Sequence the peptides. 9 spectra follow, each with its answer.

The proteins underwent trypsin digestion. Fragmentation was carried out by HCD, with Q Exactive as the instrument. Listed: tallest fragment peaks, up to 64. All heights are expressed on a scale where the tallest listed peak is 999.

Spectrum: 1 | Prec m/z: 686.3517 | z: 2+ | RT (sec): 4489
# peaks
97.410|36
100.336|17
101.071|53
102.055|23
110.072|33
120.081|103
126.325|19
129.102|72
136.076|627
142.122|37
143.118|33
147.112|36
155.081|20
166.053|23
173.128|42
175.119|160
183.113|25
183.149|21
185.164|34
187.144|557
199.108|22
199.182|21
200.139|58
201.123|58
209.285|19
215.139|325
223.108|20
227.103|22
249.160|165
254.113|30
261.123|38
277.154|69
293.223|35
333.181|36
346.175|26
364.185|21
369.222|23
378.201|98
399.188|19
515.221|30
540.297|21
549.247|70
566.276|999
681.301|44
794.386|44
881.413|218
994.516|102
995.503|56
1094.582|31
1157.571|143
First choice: TLYLSLDPYMR
Reliability: confident
Could also be: none found
Chemical formula: C63H98N14O18S
Peak annotations: y1 (175.119), y4 (566.276), y5 (681.301), y6 (794.386), y7 (881.413), y9 (1157.571), b2 (215.139), b3 (378.201), y4-NH3 (549.247), a2 (187.144), int. LS-CO (173.128), int. LS-H2O (183.113), int. LS (201.123), int. LY-CO (249.160), int. PY (261.123), int. LY (277.154), int. YLS-H2O (346.175), int. YLS (364.185), imm. Y (136.076)

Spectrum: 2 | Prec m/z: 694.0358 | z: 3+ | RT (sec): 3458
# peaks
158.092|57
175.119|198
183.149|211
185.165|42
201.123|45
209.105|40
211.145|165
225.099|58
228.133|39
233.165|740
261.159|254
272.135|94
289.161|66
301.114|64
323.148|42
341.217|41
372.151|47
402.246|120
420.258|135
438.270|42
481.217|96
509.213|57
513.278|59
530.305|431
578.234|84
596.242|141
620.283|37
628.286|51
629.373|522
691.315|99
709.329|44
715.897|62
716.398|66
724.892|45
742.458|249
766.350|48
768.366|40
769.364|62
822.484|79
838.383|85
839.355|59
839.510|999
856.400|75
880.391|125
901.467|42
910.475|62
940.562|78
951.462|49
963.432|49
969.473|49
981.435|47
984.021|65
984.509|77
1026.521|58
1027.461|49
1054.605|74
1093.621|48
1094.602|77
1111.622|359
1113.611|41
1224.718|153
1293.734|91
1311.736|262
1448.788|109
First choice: IFADNAHSIGNTPLVQINR
Reliability: confident
Could also be: none found
Chemical formula: C91H146N28O28
Peak annotations: y1 (175.119), y2 (289.161), y3 (402.246), y4 (530.305), y5 (629.373), y6 (742.458), y7 (839.510), y7(2+) (420.258), y8 (940.562), y9 (1054.605), y10 (1111.622), y11 (1224.718), y12 (1311.736), y13 (1448.788), y17(2+) (910.475), b2 (261.159), b7 (769.364), b8 (856.400), b9 (969.473), y1-NH3 (158.092), y2-NH3 (272.135), y4-NH3 (513.278), y7-NH3 (822.484), y10-H2O (1093.621), y10-NH3 (1094.602), y12-H2O (1293.734), y13-H2O(2+) (715.897), y17-H2O(2+) (901.467), b8-H2O (838.383), b9-H2O (951.462), a2 (233.165), int. PL-CO (183.149), int. SI (201.123), int. AH (209.105), int. PL (211.145), int. HS (225.099), int. VQ (228.133), int. ADN (301.114), int. NAH (323.148), int. LVQ (341.217), int. ADNA (372.151), int. PLVQ (438.270), y13-H2O(2+) iso1 (716.398)

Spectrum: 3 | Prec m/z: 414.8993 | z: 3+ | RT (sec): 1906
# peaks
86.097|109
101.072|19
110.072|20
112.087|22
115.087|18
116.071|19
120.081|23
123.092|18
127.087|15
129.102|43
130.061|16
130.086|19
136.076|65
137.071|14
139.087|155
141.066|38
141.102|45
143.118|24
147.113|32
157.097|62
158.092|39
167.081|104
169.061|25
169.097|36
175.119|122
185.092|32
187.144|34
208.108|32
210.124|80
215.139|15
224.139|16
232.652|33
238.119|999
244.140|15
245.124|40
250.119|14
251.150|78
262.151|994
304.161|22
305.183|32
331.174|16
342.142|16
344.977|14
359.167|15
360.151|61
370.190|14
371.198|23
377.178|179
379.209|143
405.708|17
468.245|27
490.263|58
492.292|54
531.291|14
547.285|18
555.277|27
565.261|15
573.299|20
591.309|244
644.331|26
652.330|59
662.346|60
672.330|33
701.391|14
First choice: LHQIVPSYGTK
Reliability: fairly confident
Could also be: none found
Chemical formula: C57H91N15O16
Peak annotations: y1 (147.113), y3 (305.183), y4 (468.245), y5 (555.277), y6 (652.330), b2 (251.150), b3 (379.209), b4 (492.292), y1-H2O (129.102), y1-NH3 (130.086), y2-NH3(2+) (116.071), imm. L/I (86.097), imm. Q (101.072), imm. H (110.072), imm. Y (136.076)

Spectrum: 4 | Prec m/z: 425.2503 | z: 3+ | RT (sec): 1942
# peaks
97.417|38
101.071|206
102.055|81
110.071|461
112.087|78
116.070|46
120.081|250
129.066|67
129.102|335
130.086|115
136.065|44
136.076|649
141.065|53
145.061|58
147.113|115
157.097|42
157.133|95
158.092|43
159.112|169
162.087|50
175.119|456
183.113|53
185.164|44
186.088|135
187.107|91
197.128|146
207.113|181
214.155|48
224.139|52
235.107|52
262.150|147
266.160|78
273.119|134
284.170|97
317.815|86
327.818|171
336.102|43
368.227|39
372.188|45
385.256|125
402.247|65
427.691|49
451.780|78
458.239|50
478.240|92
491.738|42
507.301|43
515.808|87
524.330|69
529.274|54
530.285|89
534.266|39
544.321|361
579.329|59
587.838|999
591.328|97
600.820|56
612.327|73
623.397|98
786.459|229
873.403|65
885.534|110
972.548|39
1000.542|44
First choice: VSGQVYVRPLR
Reliability: confident
Could also be: none found
Chemical formula: C57H96N18O15
Peak annotations: y1 (175.119), y3 (385.256), y6(2+) (402.247), y7(2+) (451.780), y8(2+) (515.808), y9(2+) (544.321), y10(2+) (587.838), b2 (187.107), b4 (372.188), y1-NH3 (158.092), y3-NH3 (368.227), y4-NH3 (524.330), y5-NH3 (623.397), y6-NH3 (786.459), y7-NH3 (885.534), y8-NH3(2+) (507.301), y10-NH3(2+) (579.329), a2 (159.112), int. SG (145.061), int. GQ (186.088), int. SGQ (273.119), imm. Q (101.071), imm. R-NH3 (112.087), imm. Y (136.076)

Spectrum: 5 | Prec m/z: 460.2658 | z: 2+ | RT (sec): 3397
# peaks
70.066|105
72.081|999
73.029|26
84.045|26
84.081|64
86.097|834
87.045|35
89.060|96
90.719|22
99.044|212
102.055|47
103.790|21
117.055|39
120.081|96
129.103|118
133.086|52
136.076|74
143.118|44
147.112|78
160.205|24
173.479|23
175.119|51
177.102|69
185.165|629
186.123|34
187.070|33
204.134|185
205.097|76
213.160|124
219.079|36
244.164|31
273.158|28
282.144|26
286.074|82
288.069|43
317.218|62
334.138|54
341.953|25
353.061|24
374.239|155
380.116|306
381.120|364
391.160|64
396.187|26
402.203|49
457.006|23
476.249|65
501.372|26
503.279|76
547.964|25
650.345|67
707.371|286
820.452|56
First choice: VLGFEGLGK
Reliability: confident
Could also be: none found
Chemical formula: C43H70N10O12
Peak annotations: y1 (147.112), y2 (204.134), y3 (317.218), y4 (374.239), y5 (503.279), y6 (650.345), y7 (707.371), y8 (820.452), b2 (213.160), y1-H2O (129.103), y2-H2O (186.123), a2 (185.165), int. GF-CO (177.102), int. EG (187.070), int. GF (205.097), int. GFE (334.138), int. GFEG (391.160), imm. V (72.081), imm. E-H2O (84.045), imm. K-NH3 (84.081), imm. L/I (86.097), imm. E (102.055), imm. F (120.081)

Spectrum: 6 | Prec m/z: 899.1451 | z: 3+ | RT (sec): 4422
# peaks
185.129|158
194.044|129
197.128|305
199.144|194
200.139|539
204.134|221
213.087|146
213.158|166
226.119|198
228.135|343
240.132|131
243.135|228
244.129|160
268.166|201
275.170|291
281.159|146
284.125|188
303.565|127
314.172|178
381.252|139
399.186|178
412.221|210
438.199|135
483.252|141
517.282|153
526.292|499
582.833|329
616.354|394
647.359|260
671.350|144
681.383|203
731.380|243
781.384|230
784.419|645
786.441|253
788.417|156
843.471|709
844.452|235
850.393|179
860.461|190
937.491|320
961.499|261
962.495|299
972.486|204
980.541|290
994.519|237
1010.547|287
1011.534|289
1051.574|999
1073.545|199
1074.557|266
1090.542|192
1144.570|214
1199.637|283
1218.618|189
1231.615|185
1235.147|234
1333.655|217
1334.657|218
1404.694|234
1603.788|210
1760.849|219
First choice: QVAPADKIIGVAQADKEMVDVVGWR
Reliability: fairly confident
Could also be: none found
Chemical formula: C119H195N33O36S
Peak annotations: y4 (517.282), y5 (616.354), y6 (731.380), y8 (961.499), y9 (1090.542), y10 (1218.618), y11 (1333.655), y12 (1404.694), y14 (1603.788), b2 (228.135), b3-H2O (281.159), a2 (200.139), y8 iso1 (962.495), y11 iso1 (1334.657)
Another precursor seems to contribute: AALDDKGLPVAIEAVSATEGPTEAIAGK, charge 3, m/z 898.81; its peaks: y2 (204.134), y3 (275.170), b8 (784.419), b10 (980.541), b11 (1051.574), y11 (1073.545), y13 (1231.615)

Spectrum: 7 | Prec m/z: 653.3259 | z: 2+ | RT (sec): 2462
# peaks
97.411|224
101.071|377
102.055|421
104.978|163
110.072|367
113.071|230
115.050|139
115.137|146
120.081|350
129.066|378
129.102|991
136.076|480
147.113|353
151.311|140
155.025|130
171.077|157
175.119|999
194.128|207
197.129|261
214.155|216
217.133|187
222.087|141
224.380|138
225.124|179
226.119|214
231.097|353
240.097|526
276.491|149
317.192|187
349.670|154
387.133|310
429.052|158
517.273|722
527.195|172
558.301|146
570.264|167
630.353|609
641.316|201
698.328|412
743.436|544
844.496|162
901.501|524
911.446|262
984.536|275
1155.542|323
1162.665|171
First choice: EQM[Oxidation]GTLLAEAAR
Reliability: confident
Could also be: none found
Chemical formula: C53H92N16O20S
Peak annotations: y1 (175.119), y3 (317.192), y5 (517.273), y6 (630.353), y7 (743.436), y8 (844.496), y9 (901.501), y10-CH4SO (984.536), b2-H2O (240.097), b3-H2O (387.133), a1 (102.055), imm. Q (101.071)

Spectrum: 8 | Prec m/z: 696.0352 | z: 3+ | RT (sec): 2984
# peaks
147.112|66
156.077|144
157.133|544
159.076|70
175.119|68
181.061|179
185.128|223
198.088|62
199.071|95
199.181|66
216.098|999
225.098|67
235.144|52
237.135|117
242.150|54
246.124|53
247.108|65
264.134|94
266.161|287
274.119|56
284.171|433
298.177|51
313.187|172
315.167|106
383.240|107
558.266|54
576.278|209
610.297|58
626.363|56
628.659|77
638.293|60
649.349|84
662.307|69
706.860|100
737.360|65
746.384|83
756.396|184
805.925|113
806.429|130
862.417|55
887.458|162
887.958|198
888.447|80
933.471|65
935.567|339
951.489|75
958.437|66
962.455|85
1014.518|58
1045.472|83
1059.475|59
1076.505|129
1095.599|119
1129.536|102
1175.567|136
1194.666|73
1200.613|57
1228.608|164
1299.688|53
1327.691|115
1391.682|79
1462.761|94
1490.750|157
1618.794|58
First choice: ALQYVVDNDRDSLTIVHK
Reliability: confident
Could also be: none found
Chemical formula: C91H148N26O30
Peak annotations: y1 (147.112), y2 (284.171), y3 (383.240), y11(2+) (649.349), y12(2+) (706.860), y13(2+) (756.396), y14(2+) (805.925), y15(2+) (887.458), y16(2+) (951.489), b2 (185.128), b3 (313.187), y2-H2O (266.161), a2 (157.133), y14(2+) iso1 (806.429), y15(2+) iso1 (887.958)

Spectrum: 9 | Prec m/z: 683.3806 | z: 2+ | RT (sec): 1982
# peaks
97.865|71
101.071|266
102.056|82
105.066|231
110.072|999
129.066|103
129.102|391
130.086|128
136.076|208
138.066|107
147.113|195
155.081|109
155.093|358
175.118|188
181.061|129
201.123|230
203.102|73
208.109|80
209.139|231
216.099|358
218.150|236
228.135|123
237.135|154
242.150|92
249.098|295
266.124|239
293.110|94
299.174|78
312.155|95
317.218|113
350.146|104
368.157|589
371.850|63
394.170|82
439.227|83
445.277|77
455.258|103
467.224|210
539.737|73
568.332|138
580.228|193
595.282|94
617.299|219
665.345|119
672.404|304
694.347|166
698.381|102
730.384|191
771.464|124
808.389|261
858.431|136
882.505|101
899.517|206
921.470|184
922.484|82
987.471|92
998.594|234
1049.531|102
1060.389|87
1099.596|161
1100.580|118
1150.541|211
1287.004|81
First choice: TEHVQVGGLQVAK
Reliability: confident
Could also be: none found
Chemical formula: C59H100N18O19
Peak annotations: y1 (147.113), y2 (218.150), y3 (317.218), y4 (445.277), y7 (672.404), y8 (771.464), y9 (899.517), y10 (998.594), y11(2+) (568.332), b3 (368.157), b4 (467.224), b5 (595.282), b6 (694.347), b8 (808.389), b9 (921.470), b10 (1049.531), y1-H2O (129.102), y1-NH3 (130.086), y2-NH3 (201.123), y9-NH3 (882.505), b3-H2O (350.146), a2 (203.102), a4 (439.227), int. HV-CO (209.139), int. VQ (228.135), int. HV (237.135), int. LQ (242.150), imm. Q (101.071), imm. E (102.056), imm. H (110.072)